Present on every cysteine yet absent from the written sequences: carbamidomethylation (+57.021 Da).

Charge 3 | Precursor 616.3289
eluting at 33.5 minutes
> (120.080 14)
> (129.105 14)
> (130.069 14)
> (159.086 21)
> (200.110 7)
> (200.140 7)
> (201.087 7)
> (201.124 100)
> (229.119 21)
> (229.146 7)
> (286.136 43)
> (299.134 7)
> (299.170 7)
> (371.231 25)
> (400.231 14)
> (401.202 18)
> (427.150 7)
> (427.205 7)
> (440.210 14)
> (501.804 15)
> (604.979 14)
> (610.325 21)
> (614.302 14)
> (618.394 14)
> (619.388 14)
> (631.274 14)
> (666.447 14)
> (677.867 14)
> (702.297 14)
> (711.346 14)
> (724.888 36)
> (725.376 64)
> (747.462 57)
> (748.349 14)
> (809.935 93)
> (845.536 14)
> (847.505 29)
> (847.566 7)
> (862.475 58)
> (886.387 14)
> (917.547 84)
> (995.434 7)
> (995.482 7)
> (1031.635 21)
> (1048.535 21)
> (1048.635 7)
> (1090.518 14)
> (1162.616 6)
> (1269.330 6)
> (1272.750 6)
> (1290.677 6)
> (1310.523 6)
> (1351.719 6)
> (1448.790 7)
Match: DLGIASELWDPSFIRK
Probability: 90%
PTMs: none
Chemical formula: C85H131N21O25
Calculated mass: 1845.9625 Da
Mass error: +1.3 ppm
Explained intensity: 43%
Cleavages seen: 6 of 15
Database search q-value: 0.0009
Peak labels:
- 120.080: F immonium
- 200.140: y3-NH3++
- 201.124: a2+
- 229.119: b2+
- 286.136: b3+
- 401.202: int. IASE
- 610.325: precursor-H2O+++
- 724.888: y12++
- 747.462: y6+
- 809.935: y14++
- 862.475: y7+
- 1290.677: y10+

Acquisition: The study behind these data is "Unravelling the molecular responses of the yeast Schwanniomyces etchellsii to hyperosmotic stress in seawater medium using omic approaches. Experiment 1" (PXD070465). Recorded for this sample: organism: Schwanniomyces etchellsii; strain: CECT 11406; material: yeast cells. Proteins were cut into peptides with trypsin. MS instrument: TripleTOF 6600+.